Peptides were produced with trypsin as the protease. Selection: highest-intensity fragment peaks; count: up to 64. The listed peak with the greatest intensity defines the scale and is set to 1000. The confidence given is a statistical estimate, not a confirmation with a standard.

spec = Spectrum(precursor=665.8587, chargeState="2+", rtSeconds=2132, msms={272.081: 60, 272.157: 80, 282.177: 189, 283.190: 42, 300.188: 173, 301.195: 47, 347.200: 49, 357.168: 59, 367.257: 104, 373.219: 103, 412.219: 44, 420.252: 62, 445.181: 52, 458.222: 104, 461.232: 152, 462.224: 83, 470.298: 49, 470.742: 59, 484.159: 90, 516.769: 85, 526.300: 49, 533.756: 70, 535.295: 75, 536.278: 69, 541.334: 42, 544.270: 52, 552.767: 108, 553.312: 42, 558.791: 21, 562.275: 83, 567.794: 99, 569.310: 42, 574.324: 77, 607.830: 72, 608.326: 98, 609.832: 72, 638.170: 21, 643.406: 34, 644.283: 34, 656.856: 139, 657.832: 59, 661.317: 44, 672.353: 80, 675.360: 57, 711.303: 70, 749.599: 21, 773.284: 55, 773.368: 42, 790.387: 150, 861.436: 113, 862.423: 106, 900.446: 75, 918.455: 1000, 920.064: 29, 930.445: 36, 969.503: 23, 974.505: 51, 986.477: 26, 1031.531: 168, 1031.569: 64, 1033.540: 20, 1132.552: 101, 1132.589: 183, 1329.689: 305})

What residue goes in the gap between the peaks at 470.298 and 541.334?
A gap of 71.036 fits alanine (A), residue mass 71.037.

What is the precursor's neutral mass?
1329.703 Da [(m/z − 1.00728) × 2].

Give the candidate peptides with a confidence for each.
VVTLGADLTDAQK
Match confidence: 99%

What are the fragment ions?
- internal-TLG, 272.157
- b3-H2O, 282.177
- b3, 300.188
- y4, 461.232
- b5, 470.298
- b6, 541.334
- y5-H2O, 544.270
- y5, 562.275
- precursor-H2O 2+, 656.856
- y6, 675.360
- y7-NH3, 773.368
- y7, 790.387
- y8, 861.436
- y9-H2O, 900.446
- y9, 918.455
- y10, 1031.531
- y11, 1132.589